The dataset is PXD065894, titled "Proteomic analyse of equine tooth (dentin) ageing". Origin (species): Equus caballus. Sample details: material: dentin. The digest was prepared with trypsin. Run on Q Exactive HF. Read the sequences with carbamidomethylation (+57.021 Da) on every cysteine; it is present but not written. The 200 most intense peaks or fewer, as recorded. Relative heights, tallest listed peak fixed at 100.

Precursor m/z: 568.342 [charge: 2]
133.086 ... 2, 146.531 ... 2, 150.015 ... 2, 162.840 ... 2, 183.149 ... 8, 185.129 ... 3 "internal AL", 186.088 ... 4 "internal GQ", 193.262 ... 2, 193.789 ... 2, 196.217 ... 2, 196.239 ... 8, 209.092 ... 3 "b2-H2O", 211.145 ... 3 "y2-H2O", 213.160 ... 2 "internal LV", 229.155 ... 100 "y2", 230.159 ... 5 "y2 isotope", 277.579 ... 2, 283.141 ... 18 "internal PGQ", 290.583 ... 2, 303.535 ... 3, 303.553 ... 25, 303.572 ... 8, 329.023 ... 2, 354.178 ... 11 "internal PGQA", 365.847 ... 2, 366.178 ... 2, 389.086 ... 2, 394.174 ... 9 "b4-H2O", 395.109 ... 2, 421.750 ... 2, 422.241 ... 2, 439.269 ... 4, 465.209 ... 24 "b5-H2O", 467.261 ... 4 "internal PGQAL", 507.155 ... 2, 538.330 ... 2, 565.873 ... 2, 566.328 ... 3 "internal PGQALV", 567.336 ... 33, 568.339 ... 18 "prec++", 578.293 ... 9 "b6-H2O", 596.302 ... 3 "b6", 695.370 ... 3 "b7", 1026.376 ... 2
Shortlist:
* EPGQALVVLPL (favoured, 80%)
Observed mass: 1134.669 Da